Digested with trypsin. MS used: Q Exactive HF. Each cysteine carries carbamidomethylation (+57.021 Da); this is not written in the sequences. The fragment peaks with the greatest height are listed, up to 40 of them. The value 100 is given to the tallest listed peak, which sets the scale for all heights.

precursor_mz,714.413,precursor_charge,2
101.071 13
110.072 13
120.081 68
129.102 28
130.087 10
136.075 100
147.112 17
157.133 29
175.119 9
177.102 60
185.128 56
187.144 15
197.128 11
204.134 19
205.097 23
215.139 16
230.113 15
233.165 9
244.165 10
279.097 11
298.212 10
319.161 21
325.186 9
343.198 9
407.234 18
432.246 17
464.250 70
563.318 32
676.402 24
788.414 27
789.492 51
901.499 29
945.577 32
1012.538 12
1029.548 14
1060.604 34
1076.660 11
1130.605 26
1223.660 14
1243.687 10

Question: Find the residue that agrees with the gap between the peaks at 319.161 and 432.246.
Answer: For a gap of 113.085, the match is leucine or isoleucine (L/I), with residue mass 113.084.

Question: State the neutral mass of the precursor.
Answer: The neutral mass is 1426.811 Da, from (m/z − 1.00728) × 2.

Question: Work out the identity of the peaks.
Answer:
m/z 185.128: b2
m/z 901.499: y8
m/z 157.133: a2
m/z 129.102: y1-H2O
m/z 788.414: y7
m/z 1130.605: y10
m/z 319.161: y3
m/z 204.134: y2
m/z 147.112: y1
m/z 432.246: y4
m/z 1029.548: y9
m/z 101.071: immonium Q
m/z 1012.538: y9-NH3
m/z 298.212: b3
m/z 1243.687: y11
m/z 130.087: y1-NH3
m/z 343.198: int(LTQ)
m/z 325.186: int(LTQ-H2O)

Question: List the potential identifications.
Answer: IALTQIEQVIDGK
Estimated confidence: good

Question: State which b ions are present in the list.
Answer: b2 and b3.

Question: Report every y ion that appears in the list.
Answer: y1, y2, y3, y4, y7, y8, y9, y10 and y11.